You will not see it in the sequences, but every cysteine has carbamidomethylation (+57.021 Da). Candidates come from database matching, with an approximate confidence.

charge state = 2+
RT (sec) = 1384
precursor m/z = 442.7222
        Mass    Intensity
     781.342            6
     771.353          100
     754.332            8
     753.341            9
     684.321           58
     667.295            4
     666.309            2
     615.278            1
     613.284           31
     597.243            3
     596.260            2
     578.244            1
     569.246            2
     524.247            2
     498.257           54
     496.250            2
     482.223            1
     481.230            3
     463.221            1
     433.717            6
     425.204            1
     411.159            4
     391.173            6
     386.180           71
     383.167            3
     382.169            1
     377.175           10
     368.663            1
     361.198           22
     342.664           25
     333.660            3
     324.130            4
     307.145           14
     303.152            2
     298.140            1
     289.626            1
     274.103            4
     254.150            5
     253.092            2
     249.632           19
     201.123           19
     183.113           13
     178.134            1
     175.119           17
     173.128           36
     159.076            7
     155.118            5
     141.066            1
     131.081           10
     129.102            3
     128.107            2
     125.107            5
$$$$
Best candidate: LSADHWR - 99%
Mods: none
Formula: C39H57N13O11
Monoisotopic mass: 883.4300 Da
Cleavages seen: 6 of 6
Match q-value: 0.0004
Stretches of unproven order: none
Fragment ions:
131.08,internal-SA-CO
141.07,internal-SA-H2O
159.08,internal-SA
173.13,a_2+
175.12,y_1+
183.11,b_2-H2O+
201.12,b_2+
253.09,internal-DH
254.15,b_3-H2O+
274.10,internal-SAD
298.14,y_4-H2O++
307.15,y_4++
324.13,internal-ADH
333.66,y_5-H2O++
342.66,y_5++
361.20,y_2+
377.18,y_6-H2O++
386.18,y_6++
411.16,internal-SADH
433.72,precursor-H2O++
481.23,y_3-NH3+
496.25,a_5+
498.26,y_3+
524.25,b_5+
596.26,y_4-NH3+
613.28,y_4+
666.31,y_5-H2O+
667.30,y_5-NH3+
684.32,y_5+
753.34,y_6-H2O+
754.33,y_6-NH3+
771.35,y_6+

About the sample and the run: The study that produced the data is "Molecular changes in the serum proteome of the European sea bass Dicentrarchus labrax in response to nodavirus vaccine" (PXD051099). Organism: Dicentrarchus labrax. Experimental condition: material: blood serum. The digest was prepared with trypsin. The mass spectrometer used for acquisition was Orbitrap Exploris 480.